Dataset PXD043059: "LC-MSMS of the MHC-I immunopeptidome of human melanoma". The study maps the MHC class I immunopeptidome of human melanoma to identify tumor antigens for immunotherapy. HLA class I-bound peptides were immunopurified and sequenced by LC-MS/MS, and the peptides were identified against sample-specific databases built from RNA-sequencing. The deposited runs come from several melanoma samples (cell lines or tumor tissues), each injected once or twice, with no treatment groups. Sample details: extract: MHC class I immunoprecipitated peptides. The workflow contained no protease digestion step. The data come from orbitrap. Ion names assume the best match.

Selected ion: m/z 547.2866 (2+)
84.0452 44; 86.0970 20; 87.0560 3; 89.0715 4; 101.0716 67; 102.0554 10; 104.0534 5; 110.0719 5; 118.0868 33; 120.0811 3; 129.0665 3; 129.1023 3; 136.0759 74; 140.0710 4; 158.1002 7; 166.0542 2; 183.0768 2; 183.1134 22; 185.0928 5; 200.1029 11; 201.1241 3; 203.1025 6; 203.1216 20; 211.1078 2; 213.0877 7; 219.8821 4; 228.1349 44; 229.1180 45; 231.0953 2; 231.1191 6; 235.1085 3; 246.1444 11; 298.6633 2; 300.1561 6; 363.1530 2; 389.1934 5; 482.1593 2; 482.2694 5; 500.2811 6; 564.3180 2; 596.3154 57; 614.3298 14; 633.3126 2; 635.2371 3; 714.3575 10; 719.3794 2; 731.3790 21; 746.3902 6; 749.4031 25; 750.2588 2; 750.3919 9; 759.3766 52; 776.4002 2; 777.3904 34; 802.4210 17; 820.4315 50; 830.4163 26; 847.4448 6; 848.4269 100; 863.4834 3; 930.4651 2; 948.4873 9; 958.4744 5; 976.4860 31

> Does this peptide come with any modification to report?
No modification to report.

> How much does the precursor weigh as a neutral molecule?
By the relation M = (m/z − 1.00728) × 2, M is 1092.559 Da.

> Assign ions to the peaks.
- y1+ +V, 118.0868
- y2+ +Q, 246.1444
- y6+, 750.3919
- y7+ +I, 863.4834
- b2+ +ET, 231.0953
- b4+ +IR, 500.2811
- b5+ +N, 614.3298
- b6+ +Y, 777.3904
- b6++, 389.1934
- b7+ +A, 848.4269
- b8+ +Q, 976.4860
- y2-H2O+, 228.1349
- y2-NH3+, 229.1180
- y3-NH3+, 300.1561
- b2-H2O+, 213.0877
- b4-H2O+, 482.2694
- b5-H2O+, 596.3154
- b5-H2O++, 298.6633
- b6-H2O+, 759.3766
- b7-H2O+, 830.4163
- b8-H2O+, 958.4744
- a1+, 102.0554
- a2+, 203.1025
- a7+, 820.4315
- a8+, 948.4873
- internal AQ, 200.1029
- internal YA, 235.1085
- imm E-H2O, 84.0452
- imm L/I, 86.0970
- imm N, 87.0560
- imm Q, 101.0716
- imm Y, 136.0759

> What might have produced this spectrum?
ETIRNYAQV
Conf.: 0.99